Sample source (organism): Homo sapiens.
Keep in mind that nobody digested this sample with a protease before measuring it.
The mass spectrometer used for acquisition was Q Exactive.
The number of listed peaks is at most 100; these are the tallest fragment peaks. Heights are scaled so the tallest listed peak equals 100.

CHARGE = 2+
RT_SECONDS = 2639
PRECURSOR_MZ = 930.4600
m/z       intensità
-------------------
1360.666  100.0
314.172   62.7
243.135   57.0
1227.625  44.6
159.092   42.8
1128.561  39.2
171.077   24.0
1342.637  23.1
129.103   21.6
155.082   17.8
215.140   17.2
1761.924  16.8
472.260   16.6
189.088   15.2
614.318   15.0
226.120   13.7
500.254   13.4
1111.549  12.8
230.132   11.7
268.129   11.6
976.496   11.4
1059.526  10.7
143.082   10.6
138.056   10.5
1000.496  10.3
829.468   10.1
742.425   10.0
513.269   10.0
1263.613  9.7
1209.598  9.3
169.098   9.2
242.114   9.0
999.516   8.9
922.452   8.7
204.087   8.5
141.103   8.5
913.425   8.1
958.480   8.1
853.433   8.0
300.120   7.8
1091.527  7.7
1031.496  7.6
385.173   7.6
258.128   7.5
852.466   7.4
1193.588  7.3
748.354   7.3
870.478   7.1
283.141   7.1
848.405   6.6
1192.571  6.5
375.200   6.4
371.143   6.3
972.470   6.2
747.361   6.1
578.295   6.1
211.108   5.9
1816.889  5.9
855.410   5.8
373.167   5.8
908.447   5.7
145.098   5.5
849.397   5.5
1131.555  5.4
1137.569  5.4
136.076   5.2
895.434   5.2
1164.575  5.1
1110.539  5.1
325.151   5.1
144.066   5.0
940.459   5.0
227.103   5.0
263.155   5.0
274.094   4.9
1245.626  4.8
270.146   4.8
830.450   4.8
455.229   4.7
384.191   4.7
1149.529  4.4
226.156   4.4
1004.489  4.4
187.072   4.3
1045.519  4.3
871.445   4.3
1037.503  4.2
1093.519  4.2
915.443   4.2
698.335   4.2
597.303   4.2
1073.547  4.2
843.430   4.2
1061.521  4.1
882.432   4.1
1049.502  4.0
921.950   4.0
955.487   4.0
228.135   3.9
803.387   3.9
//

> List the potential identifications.
- LEAWPATDKTKQEEVD [0.99]

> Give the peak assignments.
159.092 = imm(W) | 215.140 = a2 | 243.135 = b2 | 270.146 = PAT internal | 314.172 = b3 | 385.173 = PATD internal | 472.260 = a4 | 500.254 = b4 | 513.269 = PATDK internal | 597.303 = b5 | 614.318 = PATDKT internal | 747.361 = y6 | 848.405 = y7 | 921.950 = precursor-NH3^2 | 922.452 = precursor-NH3^2+i | 958.480 = y8-H2O | 976.496 = y8 | 1091.527 = y9 | 1192.571 = y10 | 1263.613 = y11 | 1360.666 = y12